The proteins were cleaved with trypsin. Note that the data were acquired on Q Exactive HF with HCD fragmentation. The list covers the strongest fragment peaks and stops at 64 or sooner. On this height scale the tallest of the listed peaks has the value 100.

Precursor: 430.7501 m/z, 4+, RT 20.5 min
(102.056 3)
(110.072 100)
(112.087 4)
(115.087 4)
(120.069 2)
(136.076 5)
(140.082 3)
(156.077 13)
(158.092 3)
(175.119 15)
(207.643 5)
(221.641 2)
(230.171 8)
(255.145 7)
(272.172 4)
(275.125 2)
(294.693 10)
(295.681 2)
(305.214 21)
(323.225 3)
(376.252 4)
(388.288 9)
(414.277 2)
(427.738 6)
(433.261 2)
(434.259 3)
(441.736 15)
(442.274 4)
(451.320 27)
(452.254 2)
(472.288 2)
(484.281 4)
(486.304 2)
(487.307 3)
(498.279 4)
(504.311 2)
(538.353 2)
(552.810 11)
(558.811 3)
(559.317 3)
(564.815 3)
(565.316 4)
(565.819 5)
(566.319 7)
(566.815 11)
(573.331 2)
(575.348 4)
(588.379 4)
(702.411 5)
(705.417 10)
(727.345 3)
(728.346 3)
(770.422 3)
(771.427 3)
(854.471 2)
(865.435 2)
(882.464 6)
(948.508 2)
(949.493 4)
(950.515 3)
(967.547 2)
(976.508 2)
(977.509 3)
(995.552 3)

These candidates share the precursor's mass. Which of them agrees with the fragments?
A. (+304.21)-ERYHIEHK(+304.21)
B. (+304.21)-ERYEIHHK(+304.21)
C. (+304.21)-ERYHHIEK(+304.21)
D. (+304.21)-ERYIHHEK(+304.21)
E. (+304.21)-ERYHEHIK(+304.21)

Choice B ((+304.21)-ERYEIHHK(+304.21)).

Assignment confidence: 99%
Assignments:
- immonium H, 110.072
- y1, 451.320
- whole tag, 305.214
- b4^2, 441.736
- b6^2, 566.815
- y2^2, 294.693
- b4, 882.464
- y6^2, 565.819
- immonium Y, 136.076
- y2, 588.379
- immonium R-17, 112.087
- y5^2, 484.281
- b5^2, 498.279
- b1, 434.259
- immonium E, 102.056
- b5, 995.552
- b2^2, 295.681
- b4-17, 865.435
- b2-17, 573.331
- int(HH), 275.125
- a4, 854.471